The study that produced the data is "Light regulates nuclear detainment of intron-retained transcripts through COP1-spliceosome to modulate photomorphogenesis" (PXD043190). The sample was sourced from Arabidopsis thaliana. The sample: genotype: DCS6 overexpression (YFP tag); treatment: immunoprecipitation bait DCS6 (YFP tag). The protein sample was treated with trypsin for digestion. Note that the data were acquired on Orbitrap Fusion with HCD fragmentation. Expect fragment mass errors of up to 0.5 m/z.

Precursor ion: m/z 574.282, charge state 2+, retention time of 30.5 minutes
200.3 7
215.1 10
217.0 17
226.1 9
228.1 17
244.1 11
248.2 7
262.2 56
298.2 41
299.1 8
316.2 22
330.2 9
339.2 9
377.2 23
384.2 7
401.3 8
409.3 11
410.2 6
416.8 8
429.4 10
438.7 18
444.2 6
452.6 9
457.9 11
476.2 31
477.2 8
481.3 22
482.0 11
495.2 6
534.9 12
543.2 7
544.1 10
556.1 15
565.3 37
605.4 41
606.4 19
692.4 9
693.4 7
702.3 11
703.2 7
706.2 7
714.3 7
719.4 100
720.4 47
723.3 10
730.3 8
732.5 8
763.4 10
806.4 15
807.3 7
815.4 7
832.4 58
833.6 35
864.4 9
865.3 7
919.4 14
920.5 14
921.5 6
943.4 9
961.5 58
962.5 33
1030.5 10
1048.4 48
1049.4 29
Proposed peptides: {"VSEINEVDSR": 0.99}
Monoisotopic mass: 1146.5517 Da
Matched intensity: 67%
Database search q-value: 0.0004
Assigned peaks:
200.3 7 ?
215.1 10 ?
217.0 17 ?
226.1 9 ?
228.1 17 ?
244.1 11 ?
248.2 7 ?
262.2 56 y2
298.2 41 b3-H2O
299.1 8 ?
316.2 22 b3
330.2 9 ?
339.2 9 ?
377.2 23 y3
384.2 7 ?
401.3 8 a4
409.3 11 ?
410.2 6 ?
416.8 8 y7++
429.4 10 b4
438.7 18 ?
444.2 6 ?
452.6 9 ?
457.9 11 ?
476.2 31 y4
477.2 8 y4 isotope
481.3 22 y8++
482.0 11 ?
495.2 6 ?
534.9 12 ?
543.2 7 b5
544.1 10 ?
556.1 15 ?
565.3 37 parent-H2O++
605.4 41 y5
606.4 19 y5 isotope
692.4 9 ?
693.4 7 ?
702.3 11 y6-NH3
703.2 7 ?
706.2 7 ?
714.3 7 ?
719.4 100 y6
720.4 47 y6 isotope
723.3 10 ?
730.3 8 ?
732.5 8 ?
763.4 10 ?
806.4 15 ?
807.3 7 ?
815.4 7 y7-NH3
832.4 58 y7
833.6 35 y7 isotope
864.4 9 ?
865.3 7 ?
919.4 14 ?
920.5 14 ?
921.5 6 ?
943.4 9 ?
961.5 58 y8
962.5 33 y8 isotope
1030.5 10 y9-H2O
1048.4 48 y9
1049.4 29 y9 isotope